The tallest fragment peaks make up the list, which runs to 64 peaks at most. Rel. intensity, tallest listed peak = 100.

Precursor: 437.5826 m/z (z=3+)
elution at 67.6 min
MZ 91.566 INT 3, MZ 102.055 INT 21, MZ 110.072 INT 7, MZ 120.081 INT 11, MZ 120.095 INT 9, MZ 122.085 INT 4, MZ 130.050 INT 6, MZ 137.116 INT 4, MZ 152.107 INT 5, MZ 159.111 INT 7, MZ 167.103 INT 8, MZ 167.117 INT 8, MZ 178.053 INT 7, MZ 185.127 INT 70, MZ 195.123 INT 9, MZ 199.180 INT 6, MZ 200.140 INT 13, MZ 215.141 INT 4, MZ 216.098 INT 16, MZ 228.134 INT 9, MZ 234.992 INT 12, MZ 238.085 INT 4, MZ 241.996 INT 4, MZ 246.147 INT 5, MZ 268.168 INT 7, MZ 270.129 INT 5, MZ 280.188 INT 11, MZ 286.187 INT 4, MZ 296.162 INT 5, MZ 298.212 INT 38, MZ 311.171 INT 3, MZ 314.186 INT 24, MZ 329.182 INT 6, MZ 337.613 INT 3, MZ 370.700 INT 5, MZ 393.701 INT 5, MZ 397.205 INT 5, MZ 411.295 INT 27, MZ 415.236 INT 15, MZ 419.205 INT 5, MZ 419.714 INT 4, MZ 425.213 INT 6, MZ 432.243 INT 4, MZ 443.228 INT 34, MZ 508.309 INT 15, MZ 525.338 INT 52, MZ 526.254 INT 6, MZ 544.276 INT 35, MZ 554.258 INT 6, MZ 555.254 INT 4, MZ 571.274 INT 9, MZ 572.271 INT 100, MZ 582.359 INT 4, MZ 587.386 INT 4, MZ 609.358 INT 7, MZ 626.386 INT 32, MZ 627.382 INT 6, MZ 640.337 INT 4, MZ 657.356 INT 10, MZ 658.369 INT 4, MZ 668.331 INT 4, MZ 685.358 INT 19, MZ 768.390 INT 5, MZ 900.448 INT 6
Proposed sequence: R[Label:13C(6)15N(4)]FEELTNLIR[Label:13C(6)15N(4)] (prob. 99%)
Modifications: a heavy SILAC label on R1 and a heavy SILAC label on R10; Formula: C45[13C]12H95N9[15N]8O17; Precursor mass error: +0.2 ppm; Bond coverage: 8 of 9; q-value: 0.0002; Measured neutral mass: 1309.726 Da; Residues the ladder does not order: R1-F2
Annotation:
102.055: immonium E
120.081: immonium F
167.117: y1-H2O
185.127: y1
200.140: internal-NL-CO
215.141: internal-LT
216.098: internal-TN
228.134: internal-NL
286.187: a2
298.212: y2
311.171: internal-LTN-H2O
314.186: b2
329.182: internal-LTN
393.701: b6²⁺
411.295: y3
415.236: a3
425.213: b3-H2O
443.228: b3
508.309: y4-NH3
525.338: y4
544.276: a4
554.258: b4-H2O
572.271: b4
609.358: y5-NH3
626.386: y5
657.356: a5
668.331: b5-NH3
685.358: b5
768.390: b6-H2O
900.448: b7

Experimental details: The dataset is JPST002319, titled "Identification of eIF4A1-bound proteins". Origin (species): Homo sapiens. The sample: strain: HEK293; material: cells; extract: streptavidin pulldown; silac mix: light naive cells vs heavy SBP-tagged eIF4A1-expressing cells. The digesting enzyme was trypsin. The measurements were made on Q Exactive.